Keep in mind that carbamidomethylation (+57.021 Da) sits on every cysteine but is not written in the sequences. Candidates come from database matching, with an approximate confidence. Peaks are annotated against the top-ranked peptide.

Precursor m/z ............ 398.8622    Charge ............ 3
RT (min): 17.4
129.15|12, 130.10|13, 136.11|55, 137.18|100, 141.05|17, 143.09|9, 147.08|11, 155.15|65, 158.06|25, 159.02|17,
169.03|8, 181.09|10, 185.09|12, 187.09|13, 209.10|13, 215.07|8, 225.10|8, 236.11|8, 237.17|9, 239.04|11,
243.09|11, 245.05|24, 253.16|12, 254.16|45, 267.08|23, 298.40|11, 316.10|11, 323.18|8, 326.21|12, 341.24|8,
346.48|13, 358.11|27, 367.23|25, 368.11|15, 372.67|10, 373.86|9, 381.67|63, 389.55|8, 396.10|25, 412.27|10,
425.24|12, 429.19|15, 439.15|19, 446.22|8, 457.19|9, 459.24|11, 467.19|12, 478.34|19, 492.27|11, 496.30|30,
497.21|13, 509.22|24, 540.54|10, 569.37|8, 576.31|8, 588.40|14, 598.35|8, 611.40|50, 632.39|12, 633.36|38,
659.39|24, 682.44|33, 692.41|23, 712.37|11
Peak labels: y_1 +K(+8) = 155.15; y_2 +V = 254.16; y_4 +GT = 412.27; y_5 +W = 598.35; y_6 +N = 712.37; y_7²⁺ +H = 425.24; y_11²⁺ = 569.37; y_1-H2O = 137.18; y_2-H2O = 236.11
Peptide: GGSGSHNWGTVK(+8), 0.90
Mods: a heavy SILAC label on K12
Chemical formula: C44[13C]6H75N15[15N]2O17
Monoisotopic mass: 1193.5669 Da
Precursor error: -1.8 ppm
Share of listed intensity explained: 22%
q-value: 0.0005
Measured neutral mass: 1193.565 Da
Residues the ladder does not order: G2-S5, G9-T10

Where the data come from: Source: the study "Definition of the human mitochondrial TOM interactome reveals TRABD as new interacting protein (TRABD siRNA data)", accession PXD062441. The sample originates from Homo sapiens. Conditions of this sample: strain: HEK293 Flp-In T-REx; material: whole cell lysate; medium: SILAC DMEM high glucose with 10% dialyzed FBS; time: 72 h after siRNA transfection; silac mix: TRABD siRNA versus non-targeting siRNA. Proteins were proteolysed with trypsin. The instrument in this experiment was Orbitrap Ascend; ions were fragmented by HCD. Fragment tolerance: 0.5 m/z.